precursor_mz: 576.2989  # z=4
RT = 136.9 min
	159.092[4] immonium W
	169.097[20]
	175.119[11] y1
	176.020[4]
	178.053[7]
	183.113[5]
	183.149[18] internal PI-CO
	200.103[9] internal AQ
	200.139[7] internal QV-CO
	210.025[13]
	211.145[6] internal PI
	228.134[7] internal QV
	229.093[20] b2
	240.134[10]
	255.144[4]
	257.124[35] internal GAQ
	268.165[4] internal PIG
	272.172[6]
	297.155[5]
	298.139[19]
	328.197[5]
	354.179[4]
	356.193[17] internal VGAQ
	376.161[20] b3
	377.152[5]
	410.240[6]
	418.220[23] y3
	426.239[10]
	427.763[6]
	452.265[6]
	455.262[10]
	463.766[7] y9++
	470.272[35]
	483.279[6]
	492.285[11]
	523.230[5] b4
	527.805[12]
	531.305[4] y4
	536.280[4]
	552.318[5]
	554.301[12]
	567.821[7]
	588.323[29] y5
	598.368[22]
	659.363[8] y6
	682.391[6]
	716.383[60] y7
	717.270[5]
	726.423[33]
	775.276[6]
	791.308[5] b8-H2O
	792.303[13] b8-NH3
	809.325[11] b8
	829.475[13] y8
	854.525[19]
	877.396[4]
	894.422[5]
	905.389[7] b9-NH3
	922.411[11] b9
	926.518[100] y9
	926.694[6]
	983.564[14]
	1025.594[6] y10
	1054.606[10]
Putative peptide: NNFFGGN[Deamidated]GIVGAQVPIGAGLGWR [90%]
Formula: C105H156N30O29
Precursor mass error: +0.5 ppm
Matched intensity: 56%
Bonds covered: 14 of 22
Stretches of unproven order: G5-G8, V10-Q13, G21-W22

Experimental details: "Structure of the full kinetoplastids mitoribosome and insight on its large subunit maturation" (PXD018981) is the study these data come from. Organisms in this study: Leishmania tarentolae and Trypanosoma cruzi cruzi. The proteins had been digested by trypsin. The experiment used Q Exactive as its mass spectrometer.